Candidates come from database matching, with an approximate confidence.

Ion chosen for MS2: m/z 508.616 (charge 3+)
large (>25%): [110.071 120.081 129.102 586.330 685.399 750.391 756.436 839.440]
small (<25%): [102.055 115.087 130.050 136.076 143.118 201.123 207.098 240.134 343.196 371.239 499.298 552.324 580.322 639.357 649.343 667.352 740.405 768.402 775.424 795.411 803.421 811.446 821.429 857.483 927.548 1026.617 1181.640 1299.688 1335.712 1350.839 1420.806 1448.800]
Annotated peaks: 343.196 [y4], 499.298 [y5 +R], 586.330 [y6 +S], 685.399 [y7 +V], 756.436 [y8 +A], 857.483 [y9 +T], 580.322 [b4], 667.352 [b5 +S], 768.402 [b6 +T], 839.440 [b7 +A], 1181.640 [b10 +VSR], 1335.712 [b12 +PG], 1448.800 [b13 +L], 649.343 [b5-H2O], 750.391 [b6-H2O], 821.429 [b7-H2O], 639.357 [a5], 740.405 [a6], 811.446 [a7], 1420.806 [a13], 120.081 [imm(F)], 136.076 [imm(Y)]
Suggested sequence: LRYFSTAVSRPGLG
ID confidence: 0.99
Modified residues: none
Chemical formula: C69H110N20O19
Bond coverage: 9 of 13
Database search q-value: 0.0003
Measured neutral mass: 1522.826 Da

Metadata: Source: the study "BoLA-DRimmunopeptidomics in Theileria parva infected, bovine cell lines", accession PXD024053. The specimen is from Bos taurus. Proteolytic digestion was not part of the sample preparation.